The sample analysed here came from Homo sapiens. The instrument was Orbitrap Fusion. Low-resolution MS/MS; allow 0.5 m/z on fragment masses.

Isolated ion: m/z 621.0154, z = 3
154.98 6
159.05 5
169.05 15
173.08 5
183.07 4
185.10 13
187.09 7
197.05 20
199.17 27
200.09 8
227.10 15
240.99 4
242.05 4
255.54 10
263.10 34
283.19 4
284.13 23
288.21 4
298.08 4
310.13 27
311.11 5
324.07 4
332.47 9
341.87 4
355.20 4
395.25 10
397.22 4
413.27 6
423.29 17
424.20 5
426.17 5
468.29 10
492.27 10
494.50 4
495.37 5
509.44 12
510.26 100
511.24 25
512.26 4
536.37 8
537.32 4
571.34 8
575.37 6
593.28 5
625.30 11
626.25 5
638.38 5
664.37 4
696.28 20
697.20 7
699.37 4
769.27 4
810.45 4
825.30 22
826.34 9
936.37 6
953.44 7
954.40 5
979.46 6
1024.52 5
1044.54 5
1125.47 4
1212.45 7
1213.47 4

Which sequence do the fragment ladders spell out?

The precursor has m/z 621.0154 and charge 3+, which gives a neutral mass of 1860.024 Da.

y ladder from the C-terminus, baseline water + proton = 19.018:
y? 185.10: +166.08 = a stretch of undetermined residues
y? 284.13: +99.03 = V
y? 510.26: +226.13 = a gap (could be E + P, or L/I + L/I, in either order)
y? 625.30: +115.04 = D
y? 696.28: +70.98 = A
y? 825.30: +129.02 = E
y? 953.44: +128.14 = K/Q
y? 1024.52: +71.08 = A
y? 1125.47: +100.95 = T
y? 1212.45: +86.98 = S
From the last y ion up to MH+: 648.58 = a stretch of undetermined residues

With a proton (1.007) as the starting point, the b ladder from the N-terminus reads:
b2 227.10: +226.09 = a gap (could be E + P, or L/I + L/I, in either order)
b3 324.07: +96.97 = P
b4 423.29: +99.22 = V
b5 536.37: +113.08 = L/I

Across the two ladders, b 536.37 to the complement of y 1212.45: 113.22 = L/I

Reading, N- to C-terminus: {226.09}PVLLSTA(K/Q)EAD{226.13}V{166.08} (unresolved stretches are given as masses). L = Leu or Ile.

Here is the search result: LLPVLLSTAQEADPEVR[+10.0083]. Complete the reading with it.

226.09 = LL (calculated 226.168)
226.13 = PE (calculated 226.095)
166.08 = R[+10.0083] (calculated 166.109)
The whole peptide comes to 1860.023 Da, against 1860.024 measured.

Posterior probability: 0.99
Annotated peaks:
- y_1, 185.10
- a_2, 199.17
- b_2, 227.10
- y_4(2+), 255.54
- y_2, 284.13
- b_3, 324.07
- y_3-H2O or a_4, 395.25
- b_4, 423.29
- b_4 isotope, 424.20
- y_8-H2O(2+), 468.29
- y_4-H2O, 492.27
- y_4, 510.26
- y_4 isotope, 511.24
- b_5, 536.37
- y_5, 625.30
- y_5 isotope, 626.25
- y_6, 696.28
- y_6 isotope, 697.20
- y_7, 825.30
- y_7 isotope, 826.34
- y_8-NH3, 936.37
- y_8, 953.44
- y_9, 1024.52
- y_10, 1125.47
- y_11, 1212.45
- y_11 isotope, 1213.47